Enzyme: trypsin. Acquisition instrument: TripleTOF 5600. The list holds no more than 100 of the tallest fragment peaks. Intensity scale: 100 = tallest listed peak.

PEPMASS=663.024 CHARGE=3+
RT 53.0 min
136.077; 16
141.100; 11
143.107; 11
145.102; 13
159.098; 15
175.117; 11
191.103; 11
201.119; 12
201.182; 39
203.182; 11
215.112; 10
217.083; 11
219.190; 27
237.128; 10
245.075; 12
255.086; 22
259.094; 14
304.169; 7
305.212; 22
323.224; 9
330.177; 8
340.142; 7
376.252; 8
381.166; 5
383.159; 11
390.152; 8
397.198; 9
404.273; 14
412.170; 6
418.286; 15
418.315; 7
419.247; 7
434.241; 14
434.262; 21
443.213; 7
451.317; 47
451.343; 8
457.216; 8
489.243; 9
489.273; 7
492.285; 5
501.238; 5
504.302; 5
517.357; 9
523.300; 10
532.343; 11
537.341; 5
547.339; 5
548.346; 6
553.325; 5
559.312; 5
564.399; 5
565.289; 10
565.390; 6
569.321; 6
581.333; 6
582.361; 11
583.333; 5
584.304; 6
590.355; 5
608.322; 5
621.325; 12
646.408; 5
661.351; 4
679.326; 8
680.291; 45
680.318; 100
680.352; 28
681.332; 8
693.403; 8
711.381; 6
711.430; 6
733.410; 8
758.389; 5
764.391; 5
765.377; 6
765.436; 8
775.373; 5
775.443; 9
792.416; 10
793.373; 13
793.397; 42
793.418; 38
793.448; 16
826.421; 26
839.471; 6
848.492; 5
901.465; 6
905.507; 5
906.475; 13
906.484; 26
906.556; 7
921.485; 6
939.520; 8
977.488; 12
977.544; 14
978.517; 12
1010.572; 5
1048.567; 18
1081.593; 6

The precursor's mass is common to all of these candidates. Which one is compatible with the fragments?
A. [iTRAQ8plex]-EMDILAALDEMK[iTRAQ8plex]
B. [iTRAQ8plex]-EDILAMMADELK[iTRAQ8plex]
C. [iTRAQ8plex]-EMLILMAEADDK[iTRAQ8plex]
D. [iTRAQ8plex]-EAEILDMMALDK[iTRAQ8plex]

A, namely [iTRAQ8plex]-EMDILAALDEMK[iTRAQ8plex].

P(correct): 0.99
Identified fragments:
451.317: y_1
582.361: y_2
826.421: y_4
939.520: y_5
1081.593: y_7
434.262: b_1
565.289: b_2
680.318: b_3
793.397: b_4
906.484: b_5
977.544: b_6
1048.567: b_7
693.403: y_3-H2O
921.485: y_5-H2O
305.212: intact tag